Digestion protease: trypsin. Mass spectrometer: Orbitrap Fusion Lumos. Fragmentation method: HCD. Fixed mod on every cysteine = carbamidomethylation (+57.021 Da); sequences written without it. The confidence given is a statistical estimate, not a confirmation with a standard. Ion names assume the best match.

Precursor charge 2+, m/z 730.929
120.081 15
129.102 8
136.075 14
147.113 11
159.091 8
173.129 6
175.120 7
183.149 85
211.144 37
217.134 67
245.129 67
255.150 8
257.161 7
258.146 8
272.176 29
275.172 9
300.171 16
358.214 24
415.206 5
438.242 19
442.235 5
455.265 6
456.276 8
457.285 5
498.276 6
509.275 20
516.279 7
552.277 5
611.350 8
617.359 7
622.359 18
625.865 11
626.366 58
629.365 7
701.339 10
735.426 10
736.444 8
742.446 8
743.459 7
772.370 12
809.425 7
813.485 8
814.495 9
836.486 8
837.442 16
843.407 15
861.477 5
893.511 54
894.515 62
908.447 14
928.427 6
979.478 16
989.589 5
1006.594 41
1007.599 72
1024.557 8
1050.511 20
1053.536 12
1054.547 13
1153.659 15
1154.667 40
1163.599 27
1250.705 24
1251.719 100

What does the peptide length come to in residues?
It contains 13 residues.

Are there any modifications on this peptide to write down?
No, none.

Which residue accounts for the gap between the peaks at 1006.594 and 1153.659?
The spacing comes out at 147.065. That corresponds to phenylalanine (F), residue mass 147.068.

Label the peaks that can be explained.
mz,ion
183.149,a_2
894.515,y_8 13C
893.511,y_8
1006.594,y_9
211.144,b_2
1250.705,y_11
358.214,internal LPF
509.275,y_4
438.242,y_3
622.359,y_5
120.081,imm. F
1153.659,y_10
136.075,imm. Y
147.113,y_1
625.865,y_11++
735.426,y_6
275.172,y_2
836.486,y_7
258.146,y_2-NH3
129.102,y_1-H2O
617.359,y_11-NH3++
516.279,internal PFLGT
629.365,internal PFLGTI
257.161,y_2-H2O
455.265,b_4

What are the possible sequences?
PLPFLGTILAYQK
Assignment confidence: confident

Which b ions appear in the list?
b2 and b4.

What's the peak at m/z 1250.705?
The ion y_11 accounts for m/z 1250.705: the last 11 residues (PFLGTILAYQK), charge 1+.